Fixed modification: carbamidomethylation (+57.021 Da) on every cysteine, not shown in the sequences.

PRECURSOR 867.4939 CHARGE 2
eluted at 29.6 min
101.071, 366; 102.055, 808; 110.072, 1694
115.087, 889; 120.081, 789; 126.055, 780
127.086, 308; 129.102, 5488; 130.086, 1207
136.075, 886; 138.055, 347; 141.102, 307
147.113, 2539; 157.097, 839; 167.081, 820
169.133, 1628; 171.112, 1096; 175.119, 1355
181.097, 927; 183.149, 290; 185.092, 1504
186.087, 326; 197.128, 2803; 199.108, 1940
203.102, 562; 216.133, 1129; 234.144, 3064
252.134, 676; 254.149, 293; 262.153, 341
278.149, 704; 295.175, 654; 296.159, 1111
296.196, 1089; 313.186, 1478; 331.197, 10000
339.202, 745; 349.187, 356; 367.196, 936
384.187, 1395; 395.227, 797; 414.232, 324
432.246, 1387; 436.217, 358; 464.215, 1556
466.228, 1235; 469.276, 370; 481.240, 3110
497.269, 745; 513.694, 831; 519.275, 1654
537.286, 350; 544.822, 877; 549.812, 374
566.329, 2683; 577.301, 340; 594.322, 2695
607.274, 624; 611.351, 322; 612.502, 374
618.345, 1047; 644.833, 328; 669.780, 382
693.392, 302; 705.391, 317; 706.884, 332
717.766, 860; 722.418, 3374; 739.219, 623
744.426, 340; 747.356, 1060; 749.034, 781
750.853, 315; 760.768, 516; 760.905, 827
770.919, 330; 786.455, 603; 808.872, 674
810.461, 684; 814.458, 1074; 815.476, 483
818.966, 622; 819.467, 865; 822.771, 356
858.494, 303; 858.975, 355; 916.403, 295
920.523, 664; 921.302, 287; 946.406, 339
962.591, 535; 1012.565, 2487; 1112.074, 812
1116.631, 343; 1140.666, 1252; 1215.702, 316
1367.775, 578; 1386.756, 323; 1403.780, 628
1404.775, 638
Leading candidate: PPTANIKPTPVVSTPSK, 0.98
Observed mass: 1732.973 Da
Residues whose order the peaks leave open: P2-T3, P10-V11
Peak labels: [(147.113, "y1"), (234.144, "y2"), (331.197, "y3"), (432.246, "y4"), (519.275, "y5"), (618.345, "y6"), (814.458, "y8"), (1012.565, "y10"), (1140.666, "y11"), (1367.775, "y13"), (818.966, "y16 2+"), (296.159, "b3"), (367.196, "b4"), (481.240, "b5"), (594.322, "b6"), (722.418, "b7"), (819.467, "b8"), (920.523, "b9"), (1116.631, "b11"), (1215.702, "b12"), (1403.780, "b14"), (129.102, "y1-H2O"), (130.086, "y1-NH3"), (216.133, "y2-H2O"), (313.186, "y3-H2O"), (414.232, "y4-H2O"), (810.461, "y16-NH3 2+"), (278.149, "b3-H2O"), (349.187, "b4-H2O"), (464.215, "b5-NH3"), (577.301, "b6-NH3"), (705.391, "b7-NH3"), (549.812, "b11-H2O 2+"), (1386.756, "b14-NH3"), (693.392, "b14-H2O 2+"), (339.202, "a4"), (566.329, "a6"), (858.494, "parent-H2O 2+"), (858.975, "parent-NH3 2+"), (157.097, "int PS-CO"), (167.081, "int PS-H2O"), (169.133, "int PV-CO"), (171.112, "int PT-CO"), (181.097, "int PT-H2O"), (185.092, "int PS"), (186.087, "int AN"), (197.128, "int PV"), (199.108, "int PT"), (296.196, "int PVV"), (384.187, "int PTAN"), (395.227, "int PTPV"), (497.269, "int PTANI"), (1404.775, "b14 M+1")]

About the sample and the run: Sample organism: Homo sapiens. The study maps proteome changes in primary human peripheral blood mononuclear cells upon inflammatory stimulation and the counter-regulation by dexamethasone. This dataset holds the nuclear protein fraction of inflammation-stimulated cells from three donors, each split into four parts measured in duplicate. Recorded for this sample: material: peripheral blood mononuclear cells; treatment: inflammatory stimulation; extract: nuclear proteins; method: Q Exactive LC-MS/MS. How were the ions fragmented? By HCD.